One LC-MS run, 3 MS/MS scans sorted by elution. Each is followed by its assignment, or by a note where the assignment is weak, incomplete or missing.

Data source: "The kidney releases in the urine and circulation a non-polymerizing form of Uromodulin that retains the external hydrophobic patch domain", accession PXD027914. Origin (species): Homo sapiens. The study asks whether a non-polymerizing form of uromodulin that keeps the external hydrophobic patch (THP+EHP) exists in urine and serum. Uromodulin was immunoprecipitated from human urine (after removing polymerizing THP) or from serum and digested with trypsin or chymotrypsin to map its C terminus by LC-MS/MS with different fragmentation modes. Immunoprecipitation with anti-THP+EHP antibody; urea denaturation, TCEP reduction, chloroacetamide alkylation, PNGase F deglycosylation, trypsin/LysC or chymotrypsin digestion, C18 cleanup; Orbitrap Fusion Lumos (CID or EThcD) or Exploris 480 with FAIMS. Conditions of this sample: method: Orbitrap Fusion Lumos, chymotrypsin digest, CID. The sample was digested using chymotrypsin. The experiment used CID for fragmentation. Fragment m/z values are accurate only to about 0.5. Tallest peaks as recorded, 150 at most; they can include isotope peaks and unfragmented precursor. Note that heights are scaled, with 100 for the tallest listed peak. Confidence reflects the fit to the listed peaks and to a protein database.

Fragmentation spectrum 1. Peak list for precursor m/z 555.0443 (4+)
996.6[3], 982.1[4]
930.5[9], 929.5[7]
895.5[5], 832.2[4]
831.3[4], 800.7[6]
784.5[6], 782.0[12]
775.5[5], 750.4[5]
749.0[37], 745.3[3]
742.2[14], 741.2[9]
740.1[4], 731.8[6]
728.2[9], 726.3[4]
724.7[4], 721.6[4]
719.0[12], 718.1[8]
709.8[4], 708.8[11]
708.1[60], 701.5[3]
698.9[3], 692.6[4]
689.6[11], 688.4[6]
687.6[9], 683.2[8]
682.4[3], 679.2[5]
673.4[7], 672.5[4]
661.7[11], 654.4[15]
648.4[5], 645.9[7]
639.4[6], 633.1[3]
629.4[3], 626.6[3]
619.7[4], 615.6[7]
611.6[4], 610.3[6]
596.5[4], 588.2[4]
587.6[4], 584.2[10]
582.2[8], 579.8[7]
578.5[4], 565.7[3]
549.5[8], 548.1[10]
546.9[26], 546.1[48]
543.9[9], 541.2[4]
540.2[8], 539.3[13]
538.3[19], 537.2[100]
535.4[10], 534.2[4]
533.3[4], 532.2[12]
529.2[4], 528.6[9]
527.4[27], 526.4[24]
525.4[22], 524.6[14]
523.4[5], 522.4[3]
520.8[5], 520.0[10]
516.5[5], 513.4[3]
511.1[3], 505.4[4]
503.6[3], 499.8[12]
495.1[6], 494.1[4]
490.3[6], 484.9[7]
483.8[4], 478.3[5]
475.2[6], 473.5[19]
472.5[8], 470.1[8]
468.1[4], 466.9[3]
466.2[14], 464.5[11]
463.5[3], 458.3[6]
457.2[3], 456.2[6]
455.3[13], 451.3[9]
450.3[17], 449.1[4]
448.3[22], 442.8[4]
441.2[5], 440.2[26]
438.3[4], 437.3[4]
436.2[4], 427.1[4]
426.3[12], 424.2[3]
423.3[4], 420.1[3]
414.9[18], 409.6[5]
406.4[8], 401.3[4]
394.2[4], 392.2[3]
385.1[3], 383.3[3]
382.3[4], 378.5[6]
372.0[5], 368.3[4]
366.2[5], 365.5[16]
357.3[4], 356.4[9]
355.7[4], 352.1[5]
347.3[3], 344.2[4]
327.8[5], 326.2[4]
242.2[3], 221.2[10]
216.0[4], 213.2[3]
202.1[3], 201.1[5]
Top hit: RVVAEVQIC[Carbamidomethyl]HGKTEAVGQVH
Probability correct: 0.99
Backbone bonds with an ion: 7 of 19
Species: Homo sapiens
Neutral mass: 2216.148 Da
Peak assignments: 426.3 (b(4)), 440.2 (y(4)), 441.2 (y(4) M+1), 448.3 (b(8)²⁺), 539.3 (y(5)), 610.3 (y(6)), 654.4 (b(6)), 661.7 (y(12)²⁺), 689.6 (b(12)²⁺), 895.5 (b(8))

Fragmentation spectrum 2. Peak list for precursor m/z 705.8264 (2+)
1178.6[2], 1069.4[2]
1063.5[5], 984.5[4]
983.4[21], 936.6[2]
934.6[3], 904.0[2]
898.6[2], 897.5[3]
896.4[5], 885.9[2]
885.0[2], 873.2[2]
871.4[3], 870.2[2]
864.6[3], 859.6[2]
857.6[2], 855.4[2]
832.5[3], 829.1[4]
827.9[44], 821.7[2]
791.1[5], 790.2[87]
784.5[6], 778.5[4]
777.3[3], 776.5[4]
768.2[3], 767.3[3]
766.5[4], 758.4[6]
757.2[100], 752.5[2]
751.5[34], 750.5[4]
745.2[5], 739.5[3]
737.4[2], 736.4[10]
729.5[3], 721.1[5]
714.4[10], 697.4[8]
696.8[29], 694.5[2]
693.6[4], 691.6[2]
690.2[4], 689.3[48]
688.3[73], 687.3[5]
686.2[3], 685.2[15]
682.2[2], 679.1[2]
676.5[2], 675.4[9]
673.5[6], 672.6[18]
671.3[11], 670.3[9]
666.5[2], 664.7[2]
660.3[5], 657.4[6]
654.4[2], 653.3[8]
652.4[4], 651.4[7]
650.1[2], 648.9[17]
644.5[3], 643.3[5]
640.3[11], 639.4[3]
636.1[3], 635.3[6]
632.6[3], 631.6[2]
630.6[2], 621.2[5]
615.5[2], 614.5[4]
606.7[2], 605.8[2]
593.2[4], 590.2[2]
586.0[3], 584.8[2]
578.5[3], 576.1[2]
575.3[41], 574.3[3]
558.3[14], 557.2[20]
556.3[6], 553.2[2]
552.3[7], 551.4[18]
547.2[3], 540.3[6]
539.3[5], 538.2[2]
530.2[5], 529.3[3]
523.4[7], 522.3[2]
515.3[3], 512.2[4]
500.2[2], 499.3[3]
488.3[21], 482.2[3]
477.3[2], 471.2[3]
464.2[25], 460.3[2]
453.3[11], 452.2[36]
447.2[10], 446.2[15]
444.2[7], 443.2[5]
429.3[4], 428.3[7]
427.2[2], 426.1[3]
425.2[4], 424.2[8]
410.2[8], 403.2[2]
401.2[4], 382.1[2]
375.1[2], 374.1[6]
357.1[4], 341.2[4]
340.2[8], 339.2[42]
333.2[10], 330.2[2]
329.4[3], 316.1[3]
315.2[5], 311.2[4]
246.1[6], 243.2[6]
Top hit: IQSVSC[Carbamidomethyl]TGTEDTL
Probability correct: 0.70
Competing matches: none of these (confidence 0.30)
Neutral mass: 1409.638 Da
Peak assignments: 311.2 (b(3)-H2O), 410.2 (b(4)-H2O), 428.3 (b(4)), 477.3 (y(4)), 515.3 (b(5)), 635.3 (y(6)), 657.4 (b(6)-H2O), 675.4 (b(6)), 676.5 (b(6) M+1), 696.8 (p-H2O²⁺), 736.4 (y(7)), 737.4 (y(7) M+1), 776.5 (b(7)), 896.4 (y(8)), 897.5 (y(8) M+1), 934.6 (b(9)), 983.4 (y(9)), 984.5 (y(9) M+1), 1063.5 (b(10)), 1178.6 (b(11))

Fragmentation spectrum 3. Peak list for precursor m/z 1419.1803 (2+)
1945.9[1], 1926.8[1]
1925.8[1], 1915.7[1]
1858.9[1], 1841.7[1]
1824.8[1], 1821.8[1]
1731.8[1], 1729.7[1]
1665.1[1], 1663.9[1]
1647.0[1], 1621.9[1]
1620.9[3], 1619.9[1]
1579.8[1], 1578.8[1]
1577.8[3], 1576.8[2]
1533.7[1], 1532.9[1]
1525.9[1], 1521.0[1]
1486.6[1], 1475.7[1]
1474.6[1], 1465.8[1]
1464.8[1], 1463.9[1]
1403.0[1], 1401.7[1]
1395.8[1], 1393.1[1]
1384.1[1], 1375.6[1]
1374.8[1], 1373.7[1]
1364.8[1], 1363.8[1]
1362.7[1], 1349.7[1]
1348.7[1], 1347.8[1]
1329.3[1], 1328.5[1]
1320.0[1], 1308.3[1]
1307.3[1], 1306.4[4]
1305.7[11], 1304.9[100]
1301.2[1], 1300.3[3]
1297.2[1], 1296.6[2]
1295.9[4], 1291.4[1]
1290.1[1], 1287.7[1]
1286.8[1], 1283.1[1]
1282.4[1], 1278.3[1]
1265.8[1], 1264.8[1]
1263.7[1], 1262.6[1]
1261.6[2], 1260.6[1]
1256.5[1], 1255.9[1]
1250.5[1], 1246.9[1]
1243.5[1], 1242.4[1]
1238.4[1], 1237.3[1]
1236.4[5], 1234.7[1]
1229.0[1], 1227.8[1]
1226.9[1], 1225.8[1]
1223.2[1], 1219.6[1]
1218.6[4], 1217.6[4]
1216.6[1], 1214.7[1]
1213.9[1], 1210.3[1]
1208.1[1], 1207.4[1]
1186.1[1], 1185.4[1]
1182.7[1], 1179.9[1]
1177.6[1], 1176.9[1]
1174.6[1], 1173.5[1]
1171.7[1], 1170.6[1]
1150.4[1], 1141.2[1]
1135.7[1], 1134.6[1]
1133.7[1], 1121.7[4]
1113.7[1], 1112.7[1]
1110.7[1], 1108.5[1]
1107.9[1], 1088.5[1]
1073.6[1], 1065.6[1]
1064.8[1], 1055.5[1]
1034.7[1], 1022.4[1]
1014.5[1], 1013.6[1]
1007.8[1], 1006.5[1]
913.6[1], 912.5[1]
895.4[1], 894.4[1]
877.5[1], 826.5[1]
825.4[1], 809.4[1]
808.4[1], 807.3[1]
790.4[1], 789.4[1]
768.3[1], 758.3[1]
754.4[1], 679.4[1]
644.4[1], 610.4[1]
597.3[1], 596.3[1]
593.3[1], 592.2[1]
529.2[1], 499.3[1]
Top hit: TQPPSVSGAPGQRVTISC[Carbamidomethyl]TGSSSN[Deamidated]IGAGY
Probability correct: 0.40
Competing matches: TQPPSVSGAPGQ[Deamidated]RVTISC[Carbamidomethyl]TGSSSNIGAGY (confidence 0.30); TQPPSVSGAPGQRVTISC[Carbamidomethyl]TGSSSNIGAGY at M+1 (confidence 0.05); none of these (confidence 0.25)
Neutral mass: 2836.346 Da
Peak assignments (best match): 1236.4 (b(25)²⁺), 1261.6 (y(13)), 1262.6 (y(13) M+1), 1295.9 (y(27)-H2O²⁺), 1300.3 (b(27)²⁺), 1304.9 (y(27)²⁺), 1576.8 (b(16))